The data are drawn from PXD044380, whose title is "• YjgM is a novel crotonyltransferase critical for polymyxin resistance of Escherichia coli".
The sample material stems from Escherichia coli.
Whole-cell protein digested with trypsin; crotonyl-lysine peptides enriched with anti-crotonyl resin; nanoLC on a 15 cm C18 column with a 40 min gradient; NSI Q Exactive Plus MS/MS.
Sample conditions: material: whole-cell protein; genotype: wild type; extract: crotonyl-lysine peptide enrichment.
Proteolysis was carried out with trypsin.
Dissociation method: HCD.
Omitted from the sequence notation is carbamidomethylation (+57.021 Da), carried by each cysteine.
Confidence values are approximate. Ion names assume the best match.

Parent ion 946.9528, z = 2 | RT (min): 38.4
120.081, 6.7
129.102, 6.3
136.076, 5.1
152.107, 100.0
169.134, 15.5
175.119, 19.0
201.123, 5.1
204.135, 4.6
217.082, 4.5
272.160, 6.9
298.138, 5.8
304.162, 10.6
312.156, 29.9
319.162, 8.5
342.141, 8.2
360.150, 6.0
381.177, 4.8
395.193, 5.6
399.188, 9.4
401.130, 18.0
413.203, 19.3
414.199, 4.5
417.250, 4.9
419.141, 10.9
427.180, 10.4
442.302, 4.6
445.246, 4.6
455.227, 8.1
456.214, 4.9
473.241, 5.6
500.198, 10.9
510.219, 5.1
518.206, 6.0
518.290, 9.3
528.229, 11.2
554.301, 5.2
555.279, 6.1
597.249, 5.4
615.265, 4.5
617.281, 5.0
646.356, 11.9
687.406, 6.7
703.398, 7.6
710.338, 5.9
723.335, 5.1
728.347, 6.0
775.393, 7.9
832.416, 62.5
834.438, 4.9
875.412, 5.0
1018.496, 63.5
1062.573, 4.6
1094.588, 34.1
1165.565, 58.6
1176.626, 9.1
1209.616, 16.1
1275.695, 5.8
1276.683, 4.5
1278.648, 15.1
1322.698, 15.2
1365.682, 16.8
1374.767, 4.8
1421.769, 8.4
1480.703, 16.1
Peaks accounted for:
1018.496	y8
832.416	y7
1165.565	y9
312.156	internal DK[+68.0262]
413.203	b3
175.119	y1
1365.682	y11
1480.703	y12
1278.648	y10
646.356	y5
528.229	b4
304.162	y2
427.180	internal DK[+68.0262]D
399.188	internal K[+68.0262]DS
518.290	y4
775.393	y6
120.081	imm(F)
728.347	b6
710.338	b6-H2O
395.193	b3-H2O
597.249	b5-H2O
510.219	b4-H2O
201.123	internal SL
875.412	b7
417.250	y3
381.177	internal K[+68.0262]DS-H2O
217.082	b2
615.265	b5
Best match: TDK[+68.0262]DSLFWGEQTIER
Conf.: very strong
Modified residues: crotonylation on K3
Elemental formula: C84H125N21O29
Monoisotopic mass: 1891.8952 Da
Bond coverage: 13 of 14
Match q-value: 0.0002
Protein's organism: Escherichia coli
Neutral mass: 1891.891 Da
Order taken from the database: T1-D2